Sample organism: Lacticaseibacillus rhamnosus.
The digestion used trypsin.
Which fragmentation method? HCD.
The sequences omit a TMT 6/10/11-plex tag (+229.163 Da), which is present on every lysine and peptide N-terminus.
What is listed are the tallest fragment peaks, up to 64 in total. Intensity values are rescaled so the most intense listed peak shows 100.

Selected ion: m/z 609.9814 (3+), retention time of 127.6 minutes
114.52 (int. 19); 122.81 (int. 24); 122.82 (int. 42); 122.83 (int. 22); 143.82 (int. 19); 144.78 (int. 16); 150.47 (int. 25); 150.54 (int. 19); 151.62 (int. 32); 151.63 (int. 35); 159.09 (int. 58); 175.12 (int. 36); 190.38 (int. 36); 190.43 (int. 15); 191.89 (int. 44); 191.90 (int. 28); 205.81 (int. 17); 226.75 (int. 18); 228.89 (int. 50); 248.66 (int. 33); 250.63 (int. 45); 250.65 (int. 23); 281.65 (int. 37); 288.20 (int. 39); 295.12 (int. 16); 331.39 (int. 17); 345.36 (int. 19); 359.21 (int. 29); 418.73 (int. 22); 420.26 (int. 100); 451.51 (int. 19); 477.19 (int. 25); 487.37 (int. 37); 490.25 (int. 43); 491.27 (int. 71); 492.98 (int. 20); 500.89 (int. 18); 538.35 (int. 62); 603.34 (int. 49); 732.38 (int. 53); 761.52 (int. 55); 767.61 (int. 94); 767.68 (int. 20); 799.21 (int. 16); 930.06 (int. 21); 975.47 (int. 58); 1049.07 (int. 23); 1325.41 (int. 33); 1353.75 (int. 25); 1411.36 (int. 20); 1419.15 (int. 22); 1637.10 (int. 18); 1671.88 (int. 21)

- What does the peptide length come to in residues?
  13 residues in total.

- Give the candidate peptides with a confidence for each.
  EMIEAGDWEHLLR [99%]

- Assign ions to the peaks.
  175.12 y1 +R, 288.20 y2 +L, 538.35 y4 +HL, 359.21 b1 +E, 490.25 b2 +M, 603.34 b3 +I, 732.38 b4 +E, 975.47 b7 +AGD, 418.73 y6-17^2+, 159.09 W immonium

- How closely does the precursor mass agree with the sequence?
  +1.9 ppm, based on a calculated m/z of 609.9802.

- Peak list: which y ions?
  y1, y2 and y4.

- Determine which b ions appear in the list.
  b1, b2, b3, b4 and b7.